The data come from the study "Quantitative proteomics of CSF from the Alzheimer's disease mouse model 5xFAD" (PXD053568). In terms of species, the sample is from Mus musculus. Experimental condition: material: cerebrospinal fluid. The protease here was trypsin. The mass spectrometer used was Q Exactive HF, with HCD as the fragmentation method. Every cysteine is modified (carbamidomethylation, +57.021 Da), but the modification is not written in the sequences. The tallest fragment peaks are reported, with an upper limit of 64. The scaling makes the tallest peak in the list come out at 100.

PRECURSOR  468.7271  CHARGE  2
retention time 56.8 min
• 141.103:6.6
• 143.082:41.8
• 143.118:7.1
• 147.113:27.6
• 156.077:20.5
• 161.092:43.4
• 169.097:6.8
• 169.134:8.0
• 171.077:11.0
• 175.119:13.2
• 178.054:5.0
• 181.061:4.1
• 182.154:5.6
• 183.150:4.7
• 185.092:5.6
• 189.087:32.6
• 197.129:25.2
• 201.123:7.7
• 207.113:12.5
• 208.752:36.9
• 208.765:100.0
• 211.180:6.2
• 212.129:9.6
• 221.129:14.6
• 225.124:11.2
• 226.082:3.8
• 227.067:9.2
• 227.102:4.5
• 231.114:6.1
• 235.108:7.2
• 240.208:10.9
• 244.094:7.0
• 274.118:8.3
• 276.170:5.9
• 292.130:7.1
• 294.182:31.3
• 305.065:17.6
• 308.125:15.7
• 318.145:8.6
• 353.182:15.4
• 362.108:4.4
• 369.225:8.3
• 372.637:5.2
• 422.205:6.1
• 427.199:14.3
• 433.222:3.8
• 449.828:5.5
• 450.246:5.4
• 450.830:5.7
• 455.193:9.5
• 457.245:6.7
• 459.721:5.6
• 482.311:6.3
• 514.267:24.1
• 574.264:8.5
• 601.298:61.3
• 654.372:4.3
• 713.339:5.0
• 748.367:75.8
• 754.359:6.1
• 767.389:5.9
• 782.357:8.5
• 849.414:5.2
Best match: STFSGYFK [0.99]
PTMs: none; Formula: C45H61N9O13; Theoretical neutral mass: 935.4389 Da; Share of listed intensity explained: 41%; Backbone bonds with an ion: 7 of 7; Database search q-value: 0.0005; Protein match: Gelsolin (Gsn, P13020); Location: 153-160; Residues whose order the peaks leave open: none
Annotation:
147.113 → y1
161.092 → a2
171.077 → b2-H2O
189.087 → b2
274.118 → int. FSG-H2O
276.170 → y2-H2O
292.130 → int. FSG
294.182 → y2
308.125 → int. SGY
318.145 → b3-H2O
455.193 → int. FSGY
457.245 → y3
459.721 → p-H2O 2+
514.267 → y4
601.298 → y5
748.367 → y6
849.414 → y7